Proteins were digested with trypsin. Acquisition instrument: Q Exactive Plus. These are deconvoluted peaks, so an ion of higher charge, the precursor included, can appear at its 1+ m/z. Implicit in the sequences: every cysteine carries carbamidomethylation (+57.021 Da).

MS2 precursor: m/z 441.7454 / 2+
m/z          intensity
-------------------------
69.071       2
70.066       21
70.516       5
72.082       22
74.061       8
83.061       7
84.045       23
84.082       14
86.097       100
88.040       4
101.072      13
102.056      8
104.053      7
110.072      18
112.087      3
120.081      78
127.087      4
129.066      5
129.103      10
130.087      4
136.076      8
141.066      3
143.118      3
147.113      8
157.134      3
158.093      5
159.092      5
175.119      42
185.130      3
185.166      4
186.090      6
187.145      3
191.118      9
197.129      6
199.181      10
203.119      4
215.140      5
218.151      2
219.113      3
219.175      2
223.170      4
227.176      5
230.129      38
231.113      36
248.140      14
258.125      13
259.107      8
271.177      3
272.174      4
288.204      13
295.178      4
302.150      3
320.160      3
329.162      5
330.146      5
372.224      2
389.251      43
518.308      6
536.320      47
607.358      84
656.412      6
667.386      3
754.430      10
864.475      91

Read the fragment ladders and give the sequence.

The neutral mass is 881.476 Da for the 2+ precursor at m/z 441.7454.

Start at 19.018 (water plus a proton) and follow the y series from the C-terminus:
y1 175.119: +156.101 = R
y2 288.204: +113.085 = L/I
y3 389.251: +101.047 = T
y4 536.320: +147.069 = F
y5 607.358: +71.038 = A
y6 754.430: +147.072 = F
Going from the last y ion to the whole peptide (MH+): 128.05 = Q

matched_peptide = QFAFTLR; calculated_mass = 881.476 Da. The ladders do not distinguish L from I.

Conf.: 0.99
Ions assigned: immonium L/I at 86.097, y5+ at 607.358, immonium F at 120.081, y4+ at 536.320, y3+ at 389.251, y1+ at 175.119, immonium Q-NH3 at 84.045, a2+ at 248.140, y2+ at 288.204, a1+ at 101.072, b2-H2O+ at 258.125, y6+ at 754.430, internal FA-CO at 191.118, immonium T at 74.061, b2-NH3+ at 259.107, internal TL-H2O at 197.129, y4-H2O+ at 518.308, y1-NH3+ at 158.093, b3-NH3+ at 330.146, internal TL at 215.140, b3-H2O+ at 329.162, y5-H2O++ at 295.178, immonium R-NH3 at 112.087, internal TL-CO at 187.145, internal FA at 219.113, y2-NH3+ at 271.177, internal AFT-H2O at 302.150, internal AFT at 320.160, y3-NH3+ at 372.224